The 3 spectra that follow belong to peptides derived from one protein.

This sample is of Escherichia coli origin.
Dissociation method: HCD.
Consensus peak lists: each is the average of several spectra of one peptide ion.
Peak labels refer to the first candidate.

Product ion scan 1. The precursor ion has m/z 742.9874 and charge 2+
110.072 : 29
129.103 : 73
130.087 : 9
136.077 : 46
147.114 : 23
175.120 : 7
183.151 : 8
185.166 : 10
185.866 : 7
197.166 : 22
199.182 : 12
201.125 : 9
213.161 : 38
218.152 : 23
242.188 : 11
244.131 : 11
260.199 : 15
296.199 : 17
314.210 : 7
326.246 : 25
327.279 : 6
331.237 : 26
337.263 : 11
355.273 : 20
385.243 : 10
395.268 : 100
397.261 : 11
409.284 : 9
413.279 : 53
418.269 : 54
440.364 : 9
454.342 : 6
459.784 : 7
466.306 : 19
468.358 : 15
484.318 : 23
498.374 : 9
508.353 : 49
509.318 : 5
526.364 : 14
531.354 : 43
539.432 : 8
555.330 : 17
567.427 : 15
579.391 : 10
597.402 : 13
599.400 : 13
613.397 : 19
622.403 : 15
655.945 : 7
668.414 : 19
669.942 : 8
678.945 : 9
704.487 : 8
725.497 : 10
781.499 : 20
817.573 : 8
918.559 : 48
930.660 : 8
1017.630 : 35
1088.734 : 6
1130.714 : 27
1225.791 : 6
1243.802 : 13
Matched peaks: y1 = 147.114; y2 = 260.199; y3 = 397.261; y5 = 555.330; y6 = 668.414; y7 = 781.499; y8 = 918.559; y8(2+) = 459.784; y9 = 1017.630; y9(2+) = 509.318; y10 = 1130.714; y11 = 1243.802; y11(2+) = 622.403; y12(2+) = 678.945; b2 = 242.188; b3 = 355.273; b4 = 468.358; b5 = 567.427; b6 = 704.487; b7 = 817.573; b8 = 930.660; b10 = 1088.734; b11 = 1225.791; b11(2+) = 613.397; b12(2+) = 669.942; y1-18 = 129.103; y1-17 = 130.087; b3-18 = 337.263; a3 = 327.279; a4 = 440.364; a5 = 539.432; internal IIV = 326.246; internal LLGT = 385.243; Imm-H = 110.072
Interpretation: KLIIVHLLGTHIK [confident]

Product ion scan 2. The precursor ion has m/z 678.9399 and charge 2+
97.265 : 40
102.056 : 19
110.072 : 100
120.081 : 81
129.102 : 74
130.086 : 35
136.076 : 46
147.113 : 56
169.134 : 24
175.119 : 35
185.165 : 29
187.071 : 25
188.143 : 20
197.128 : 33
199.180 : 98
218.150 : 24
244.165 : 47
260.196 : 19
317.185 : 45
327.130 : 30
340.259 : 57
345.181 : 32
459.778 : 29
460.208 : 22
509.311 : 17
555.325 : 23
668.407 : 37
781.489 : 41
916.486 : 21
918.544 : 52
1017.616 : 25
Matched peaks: y1 = 147.113; y2 = 260.196; y5 = 555.325; y6 = 668.407; y7 = 781.489; y8 = 918.544; y8(2+) = 459.778; y9 = 1017.616; y9(2+) = 509.311; b3 = 340.259; y1-18 = 129.102; y1-17 = 130.086; a2 = 199.180; Imm-H = 110.072
Interpretation: LIIVHLLGTHIK [confident]

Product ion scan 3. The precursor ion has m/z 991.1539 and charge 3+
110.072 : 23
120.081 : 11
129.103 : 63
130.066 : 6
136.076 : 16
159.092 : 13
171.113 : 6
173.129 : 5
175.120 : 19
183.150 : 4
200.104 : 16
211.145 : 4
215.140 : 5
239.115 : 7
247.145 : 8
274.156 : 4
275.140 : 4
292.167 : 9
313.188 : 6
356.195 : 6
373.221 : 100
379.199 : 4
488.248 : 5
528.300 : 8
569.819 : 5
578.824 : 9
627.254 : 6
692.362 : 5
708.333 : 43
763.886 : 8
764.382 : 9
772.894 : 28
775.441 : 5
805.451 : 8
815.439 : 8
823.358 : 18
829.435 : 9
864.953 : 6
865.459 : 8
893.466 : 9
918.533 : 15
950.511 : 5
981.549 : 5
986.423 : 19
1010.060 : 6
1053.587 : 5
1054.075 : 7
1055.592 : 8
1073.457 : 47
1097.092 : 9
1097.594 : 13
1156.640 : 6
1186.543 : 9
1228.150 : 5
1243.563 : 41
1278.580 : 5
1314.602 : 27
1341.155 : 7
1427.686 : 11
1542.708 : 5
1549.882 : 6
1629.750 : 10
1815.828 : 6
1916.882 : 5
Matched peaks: y1 = 175.120; y3 = 373.221; y4 = 488.248; y6 = 708.333; y7 = 823.358; y8 = 986.423; y9 = 1073.457; y10 = 1186.543; y11 = 1243.563; y12 = 1314.602; y13 = 1427.686; y14 = 1542.708; y15 = 1629.750; y16 = 1815.828; y17 = 1916.882; b2 = 292.167; b3 = 379.199; b6 = 692.362; b7 = 805.451; b8 = 918.533; b9 = 1055.592; b9(2+) = 528.300; b10 = 1156.640; b10(2+) = 578.824; b13(2+) = 772.894; b14(2+) = 829.435; b15(2+) = 864.953; b16(2+) = 893.466; y3-17 = 356.195; b2-18 = 274.156; b2-17 = 275.140; b10-18(2+) = 569.819; b13-18(2+) = 763.886; b13-17(2+) = 764.382; internal GL = 171.113; internal HT = 239.115; Imm-H = 110.072; Imm-Y = 136.076; Imm-W = 159.092; b15(2+)+i = 865.459
Interpretation: KYSLAELIHTWSDLAGLSYDGYDPTR [confident]

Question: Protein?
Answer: Phosphoethanolamine transferase EptC (eptC, P0CB39).

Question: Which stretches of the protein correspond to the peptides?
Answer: KLIIVHLLGTHIK (383-395), LIIVHLLGTHIK (384-395), KYSLAELIHTWSDLAGLSYDGYDPTR (514-539).

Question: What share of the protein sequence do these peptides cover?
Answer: Sequence coverage is 7% (39 of 577 residues).